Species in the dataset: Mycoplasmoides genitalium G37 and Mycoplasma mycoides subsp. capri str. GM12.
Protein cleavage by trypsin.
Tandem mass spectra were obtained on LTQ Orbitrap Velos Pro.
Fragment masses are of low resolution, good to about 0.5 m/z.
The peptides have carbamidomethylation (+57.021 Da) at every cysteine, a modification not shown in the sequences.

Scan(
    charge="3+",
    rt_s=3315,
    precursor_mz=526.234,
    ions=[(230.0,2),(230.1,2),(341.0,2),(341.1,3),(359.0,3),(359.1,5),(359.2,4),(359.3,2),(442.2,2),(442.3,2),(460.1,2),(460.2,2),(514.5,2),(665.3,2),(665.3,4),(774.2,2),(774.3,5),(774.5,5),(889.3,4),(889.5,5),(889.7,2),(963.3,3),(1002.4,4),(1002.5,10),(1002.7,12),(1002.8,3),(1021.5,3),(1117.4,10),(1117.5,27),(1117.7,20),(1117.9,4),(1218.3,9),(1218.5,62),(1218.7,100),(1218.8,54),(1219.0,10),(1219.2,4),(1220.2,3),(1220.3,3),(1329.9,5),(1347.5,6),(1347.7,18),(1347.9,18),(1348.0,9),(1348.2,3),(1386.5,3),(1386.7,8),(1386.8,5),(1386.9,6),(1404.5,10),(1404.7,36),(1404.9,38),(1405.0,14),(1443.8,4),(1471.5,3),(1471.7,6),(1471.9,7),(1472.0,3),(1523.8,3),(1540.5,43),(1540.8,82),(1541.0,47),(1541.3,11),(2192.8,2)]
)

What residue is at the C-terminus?
Residue: arginine (R).

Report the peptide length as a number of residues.
Length: 14 residues.

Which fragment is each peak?
- 774.3: y6
- 889.5: y7
- 1002.7: y8
- 1117.5: y9
- 1218.7: y10
- 1347.9: y11
- 1404.9: y12
- 230.0: b3
- 359.1: b4
- 460.2: b5
- 665.3: y11-H2O++
- 1386.7: y12-H2O
- 1443.8: y13-H2O
- 341.1: b4-H2O
- 442.3: b5-H2O

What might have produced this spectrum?
#1 DGGETDLDLGHYER	99%